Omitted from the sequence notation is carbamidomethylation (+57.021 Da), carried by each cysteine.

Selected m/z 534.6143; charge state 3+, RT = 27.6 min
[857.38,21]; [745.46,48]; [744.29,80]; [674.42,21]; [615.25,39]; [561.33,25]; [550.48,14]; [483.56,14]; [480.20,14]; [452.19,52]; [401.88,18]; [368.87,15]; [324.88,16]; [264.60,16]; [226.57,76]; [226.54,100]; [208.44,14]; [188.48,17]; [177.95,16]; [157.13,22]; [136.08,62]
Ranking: {"HADAGYEIAINTAKK": "probable"}
Modified residues: none
Elemental formula: C70H112N20O23
Share of listed intensity explained: 50%
Cleavages seen: 6 of 14
Protein's organism: Fervidobacterium gondwanense
Precursor neutral mass: 1600.821 Da
Explained peaks:
136.08	imm. Y
452.19	b5
561.33	y5
615.25	b6
674.42	y6
744.29	b7
745.46	y7
857.38	b8

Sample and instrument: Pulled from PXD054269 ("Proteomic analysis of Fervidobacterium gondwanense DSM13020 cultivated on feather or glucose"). Species of origin: Fervidobacterium gondwanense DSM 13020. Recorded for this sample: strain: DSM 13020; genome: CP126501. Proteins were subjected to digestion with trypsin. Spectra were acquired on Orbitrap Exploris 480.